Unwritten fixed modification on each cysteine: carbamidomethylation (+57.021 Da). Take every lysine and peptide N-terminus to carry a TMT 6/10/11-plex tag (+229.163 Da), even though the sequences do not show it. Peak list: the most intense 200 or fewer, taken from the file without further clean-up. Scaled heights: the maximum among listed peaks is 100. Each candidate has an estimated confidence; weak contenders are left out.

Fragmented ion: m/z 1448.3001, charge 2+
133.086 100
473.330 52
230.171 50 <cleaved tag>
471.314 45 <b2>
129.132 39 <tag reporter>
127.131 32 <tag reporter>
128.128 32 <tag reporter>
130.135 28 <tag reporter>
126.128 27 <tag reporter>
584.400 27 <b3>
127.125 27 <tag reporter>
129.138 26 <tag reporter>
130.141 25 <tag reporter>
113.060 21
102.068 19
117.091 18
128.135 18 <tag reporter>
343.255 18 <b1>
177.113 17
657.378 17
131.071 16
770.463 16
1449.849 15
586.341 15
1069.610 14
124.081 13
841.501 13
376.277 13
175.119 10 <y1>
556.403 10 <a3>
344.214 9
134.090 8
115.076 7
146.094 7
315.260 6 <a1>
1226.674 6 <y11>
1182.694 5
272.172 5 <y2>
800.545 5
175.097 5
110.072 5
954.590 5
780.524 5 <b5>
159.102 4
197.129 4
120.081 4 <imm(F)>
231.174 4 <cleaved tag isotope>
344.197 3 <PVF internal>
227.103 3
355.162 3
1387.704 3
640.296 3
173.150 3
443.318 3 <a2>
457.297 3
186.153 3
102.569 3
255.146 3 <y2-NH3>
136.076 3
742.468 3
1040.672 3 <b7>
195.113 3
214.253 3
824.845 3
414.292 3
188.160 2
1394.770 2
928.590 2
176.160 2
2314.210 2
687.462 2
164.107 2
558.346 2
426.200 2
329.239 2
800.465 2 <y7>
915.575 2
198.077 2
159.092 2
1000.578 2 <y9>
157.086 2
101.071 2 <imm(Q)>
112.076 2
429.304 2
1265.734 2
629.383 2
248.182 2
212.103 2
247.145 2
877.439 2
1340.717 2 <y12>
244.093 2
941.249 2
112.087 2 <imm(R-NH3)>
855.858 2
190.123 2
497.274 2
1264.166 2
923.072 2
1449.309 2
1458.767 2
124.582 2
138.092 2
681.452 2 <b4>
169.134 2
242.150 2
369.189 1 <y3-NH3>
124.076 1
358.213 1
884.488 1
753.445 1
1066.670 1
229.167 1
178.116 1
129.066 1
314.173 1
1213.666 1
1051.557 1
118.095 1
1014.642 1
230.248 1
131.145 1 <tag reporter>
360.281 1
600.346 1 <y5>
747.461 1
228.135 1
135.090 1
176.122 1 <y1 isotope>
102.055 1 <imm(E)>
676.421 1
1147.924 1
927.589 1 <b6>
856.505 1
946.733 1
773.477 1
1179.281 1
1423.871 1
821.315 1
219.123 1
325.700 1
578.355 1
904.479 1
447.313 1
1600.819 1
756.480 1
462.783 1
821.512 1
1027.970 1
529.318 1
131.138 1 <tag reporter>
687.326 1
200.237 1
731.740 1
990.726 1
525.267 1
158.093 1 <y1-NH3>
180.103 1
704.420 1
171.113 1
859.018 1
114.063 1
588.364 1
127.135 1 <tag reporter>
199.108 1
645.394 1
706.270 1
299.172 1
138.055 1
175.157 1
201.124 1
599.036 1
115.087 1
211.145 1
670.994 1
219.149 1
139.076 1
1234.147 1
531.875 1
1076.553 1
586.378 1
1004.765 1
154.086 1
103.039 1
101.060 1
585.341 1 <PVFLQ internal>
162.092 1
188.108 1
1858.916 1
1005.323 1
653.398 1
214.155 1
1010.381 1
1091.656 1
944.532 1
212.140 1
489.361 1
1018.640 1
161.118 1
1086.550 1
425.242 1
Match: LQLPVFLQQMQNPESLSILTNPR, 99%
Elemental formula: C127[13C]4H216N33[15N]O37S
Precursor error: -1.2 ppm
Taxon: Homo sapiens
Stretches of unproven order: Q8-Q11, P13-E14, S15-L16, S17-I18, L19-N21

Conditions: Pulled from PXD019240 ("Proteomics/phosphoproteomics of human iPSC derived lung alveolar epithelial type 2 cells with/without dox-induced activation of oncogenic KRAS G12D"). Derived from Homo sapiens. Experimental condition: strain: iPSC line with NKX2-1 GFP and SFTPC tdTomato reporters; material: iPSC-derived alveolar epithelial type 2 cells; genotype: doxycycline-inducible KRAS G12D in AAVS1; extract: whole proteome; tmt mix: doxycycline vs vehicle. Protease for the digest: trypsin. Analysis was carried out on Q Exactive HF-X. These are deconvoluted peaks, so an ion of higher charge, the precursor included, can appear at its 1+ m/z.